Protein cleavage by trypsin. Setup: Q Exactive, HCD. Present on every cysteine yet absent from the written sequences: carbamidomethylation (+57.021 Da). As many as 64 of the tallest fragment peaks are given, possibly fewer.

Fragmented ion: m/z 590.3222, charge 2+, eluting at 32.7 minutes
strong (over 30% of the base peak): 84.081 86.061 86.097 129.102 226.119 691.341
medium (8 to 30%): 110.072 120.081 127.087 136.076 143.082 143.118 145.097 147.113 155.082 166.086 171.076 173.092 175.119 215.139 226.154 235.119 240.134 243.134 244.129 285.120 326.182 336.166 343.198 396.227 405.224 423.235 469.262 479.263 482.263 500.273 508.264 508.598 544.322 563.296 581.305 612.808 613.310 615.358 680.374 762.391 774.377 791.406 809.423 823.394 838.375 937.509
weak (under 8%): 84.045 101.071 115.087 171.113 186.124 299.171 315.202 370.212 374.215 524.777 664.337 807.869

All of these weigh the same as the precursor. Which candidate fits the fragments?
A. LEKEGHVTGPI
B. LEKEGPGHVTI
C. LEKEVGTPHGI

Candidate C.

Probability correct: 0.99
Assignments: 84.045 imm(E-H2O), 84.081 imm(K-NH3), 86.097 imm(L/I), 110.072 imm(H), 171.113 y(2)-H2O, 215.139 a(2), 243.134 b(2), 326.182 y(3), 336.166 int. TPH, 405.224 y(4)-H2O, 423.235 y(4), 469.262 y(9)²⁺, 482.263 b(4)-H2O, 500.273 b(4), 524.777 b(10)²⁺, 563.296 y(6)-H2O, 581.305 y(6), 680.374 y(7), 791.406 y(8)-H2O, 809.423 y(8), 937.509 y(9)